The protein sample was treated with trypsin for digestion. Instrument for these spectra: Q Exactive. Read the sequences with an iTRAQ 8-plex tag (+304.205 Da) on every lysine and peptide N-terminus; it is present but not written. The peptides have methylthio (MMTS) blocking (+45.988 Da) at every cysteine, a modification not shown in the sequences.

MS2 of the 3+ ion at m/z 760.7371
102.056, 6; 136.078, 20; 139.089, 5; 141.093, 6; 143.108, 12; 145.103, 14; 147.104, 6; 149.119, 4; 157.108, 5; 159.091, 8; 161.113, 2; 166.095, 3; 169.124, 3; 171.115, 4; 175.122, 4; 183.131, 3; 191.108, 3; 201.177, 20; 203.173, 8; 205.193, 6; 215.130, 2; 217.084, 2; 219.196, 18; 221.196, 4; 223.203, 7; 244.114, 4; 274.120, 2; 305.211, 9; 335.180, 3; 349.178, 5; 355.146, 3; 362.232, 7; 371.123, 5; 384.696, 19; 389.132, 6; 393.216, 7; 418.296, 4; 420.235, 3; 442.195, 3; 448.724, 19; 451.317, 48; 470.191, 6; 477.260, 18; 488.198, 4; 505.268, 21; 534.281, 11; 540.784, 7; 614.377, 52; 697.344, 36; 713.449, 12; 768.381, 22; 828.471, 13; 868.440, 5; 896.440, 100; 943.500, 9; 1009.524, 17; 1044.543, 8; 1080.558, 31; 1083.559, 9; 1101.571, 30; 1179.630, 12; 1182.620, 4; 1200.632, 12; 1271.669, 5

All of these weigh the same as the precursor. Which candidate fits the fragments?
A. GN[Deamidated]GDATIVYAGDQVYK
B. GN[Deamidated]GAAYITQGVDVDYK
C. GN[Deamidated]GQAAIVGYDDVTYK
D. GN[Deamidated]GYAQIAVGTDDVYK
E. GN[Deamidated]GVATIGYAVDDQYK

Candidate D. Matches (b and y ions) = 6 for A, 7 for B, 6 for C, 18 for D and 5 for E.

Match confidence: 99%
Ion assignments: {"896.440": "b6+", "614.377": "y2+", "451.317": "y1+", "697.344": "b4+", "1080.558": "b8+", "1101.571": "y7+", "768.381": "b5+", "477.260": "b2+", "1009.524": "b7+", "828.471": "y4+", "1200.632": "y8+", "1179.630": "b9+", "713.449": "y3+", "534.281": "b3+", "943.500": "y5+", "1083.559": "y7-H2O+", "305.211": "cleaved tag", "1044.543": "y6+", "362.232": "b1+", "389.132": "int(GTDD)", "868.440": "a6+", "1271.669": "y9+", "1182.620": "y8-H2O+"}